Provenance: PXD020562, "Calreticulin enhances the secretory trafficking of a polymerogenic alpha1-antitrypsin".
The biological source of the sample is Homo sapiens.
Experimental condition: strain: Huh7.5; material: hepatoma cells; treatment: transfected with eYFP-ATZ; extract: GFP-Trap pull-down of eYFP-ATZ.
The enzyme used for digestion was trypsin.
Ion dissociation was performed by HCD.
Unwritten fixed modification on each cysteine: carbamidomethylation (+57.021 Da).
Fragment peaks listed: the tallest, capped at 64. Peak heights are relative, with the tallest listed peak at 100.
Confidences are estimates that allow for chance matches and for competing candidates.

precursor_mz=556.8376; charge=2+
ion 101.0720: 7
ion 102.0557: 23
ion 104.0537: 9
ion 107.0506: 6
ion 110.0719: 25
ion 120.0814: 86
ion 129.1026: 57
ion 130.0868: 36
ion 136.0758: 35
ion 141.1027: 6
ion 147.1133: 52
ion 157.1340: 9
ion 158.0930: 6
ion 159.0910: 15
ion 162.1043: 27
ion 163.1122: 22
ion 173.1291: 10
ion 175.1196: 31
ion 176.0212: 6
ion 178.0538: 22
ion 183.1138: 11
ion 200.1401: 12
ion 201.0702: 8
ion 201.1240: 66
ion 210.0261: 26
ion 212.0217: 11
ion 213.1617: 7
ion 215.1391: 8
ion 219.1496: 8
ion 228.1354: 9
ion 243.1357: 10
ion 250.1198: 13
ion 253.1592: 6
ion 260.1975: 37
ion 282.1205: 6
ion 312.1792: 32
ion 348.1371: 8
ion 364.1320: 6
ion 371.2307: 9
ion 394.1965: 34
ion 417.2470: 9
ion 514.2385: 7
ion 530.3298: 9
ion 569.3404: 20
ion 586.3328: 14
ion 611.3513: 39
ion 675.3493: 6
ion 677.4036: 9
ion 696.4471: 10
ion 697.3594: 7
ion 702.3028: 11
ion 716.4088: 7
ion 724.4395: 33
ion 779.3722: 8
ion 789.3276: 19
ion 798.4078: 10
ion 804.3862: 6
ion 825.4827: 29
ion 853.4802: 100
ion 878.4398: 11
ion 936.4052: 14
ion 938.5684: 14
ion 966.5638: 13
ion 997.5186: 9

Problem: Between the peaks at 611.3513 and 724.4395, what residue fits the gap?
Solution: A gap of 113.0882 fits leucine or isoleucine (L/I), residue mass 113.0841.

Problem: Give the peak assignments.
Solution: 147.11 is y1; 260.20 is y2; 200.14 is b2; 611.35 is b6; 724.44 is b7; 853.48 is b8; 966.56 is b9; 129.10 is y1-H2O; 130.09 is y1-NH3; 371.23 is y3-H2O; 183.11 is b2-NH3; 696.45 is a7; 825.48 is a8; 938.57 is a9; 101.07 is imm Q; 102.06 is imm E

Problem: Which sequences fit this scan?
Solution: KAVPQSLELK (confident, 98%)

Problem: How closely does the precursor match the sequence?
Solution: Error +0.5 ppm vs. calculated m/z 556.8373.

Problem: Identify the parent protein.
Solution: Primary cilium assembly protein FAM149B1 (FAM149B1, Q96BN6), residues 8 to 17.

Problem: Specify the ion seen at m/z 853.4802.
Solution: That peak, m/z 853.4802, is b8: the first 8 residues (KAVPQSLE), charge 1+.